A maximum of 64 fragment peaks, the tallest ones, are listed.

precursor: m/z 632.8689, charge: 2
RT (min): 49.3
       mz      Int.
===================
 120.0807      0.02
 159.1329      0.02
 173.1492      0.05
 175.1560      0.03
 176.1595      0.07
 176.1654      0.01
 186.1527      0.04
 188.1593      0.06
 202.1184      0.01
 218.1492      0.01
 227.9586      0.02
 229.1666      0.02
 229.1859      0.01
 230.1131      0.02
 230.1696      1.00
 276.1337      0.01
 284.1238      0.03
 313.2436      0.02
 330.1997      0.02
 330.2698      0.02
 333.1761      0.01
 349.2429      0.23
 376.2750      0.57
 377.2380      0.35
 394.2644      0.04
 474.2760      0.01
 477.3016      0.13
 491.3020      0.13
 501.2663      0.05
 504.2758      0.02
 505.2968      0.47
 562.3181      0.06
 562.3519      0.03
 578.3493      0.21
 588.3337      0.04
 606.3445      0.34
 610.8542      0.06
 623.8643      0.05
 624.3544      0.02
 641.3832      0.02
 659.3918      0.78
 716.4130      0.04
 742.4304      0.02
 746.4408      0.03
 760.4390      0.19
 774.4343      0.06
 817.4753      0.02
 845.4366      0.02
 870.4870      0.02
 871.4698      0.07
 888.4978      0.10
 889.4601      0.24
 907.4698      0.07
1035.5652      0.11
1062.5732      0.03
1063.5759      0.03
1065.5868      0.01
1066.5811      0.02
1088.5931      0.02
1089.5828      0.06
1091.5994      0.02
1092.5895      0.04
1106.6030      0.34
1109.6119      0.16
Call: [+229.1629]-FQTPADK[+229.1629]
Probability: 98%
PTMs: a TMT 6/10/11-plex tag on the N-terminus and a TMT 6/10/11-plex tag on K7
Formula: C52[13C]8H95N11[15N]2O16
Mass error: +0.3 ppm
Intensity explained: 76%
Bond coverage: 5 of 6
Neutral mass: 1263.723 Da
Stretches of unproven order: P4-A5
Explained peaks: 230.1696 = whole tag, 659.3918 = y4, 376.2750 = y1, 505.2968 = b2, 377.2380 = b1, 606.3445 = b3, 889.4601 = b6, 349.2429 = a1, 578.3493 = a3, 760.4390 = y5, 491.3020 = y2, 477.3016 = a2, 888.4978 = y6, 871.4698 = y6-NH3, 774.4343 = b5, 623.8643 = precursor-H2O++, 588.3337 = b3-H2O, 746.4408 = a5, 284.1238 = internal-PAD, 870.4870 = y6-H2O, 624.3544 = precursor-NH3++, 641.3832 = y4-H2O, 120.0807 = imm. F, 330.1997 = y4++, 230.1131 = internal-QT, 742.4304 = y5-H2O, 202.1184 = internal-QT-CO, 474.2760 = y2-NH3

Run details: Sample organism: Drosophila melanogaster. The sample: material: embryos; time: 18-24 h after egg laying; extract: anti-HA immunoprecipitation; mixed conditions: BRWD3-HA IP and Oregon-R control IP, 3 replicates each. Proteins were proteolysed with trypsin. Fragmentation was carried out by HCD, with Orbitrap Fusion as the instrument.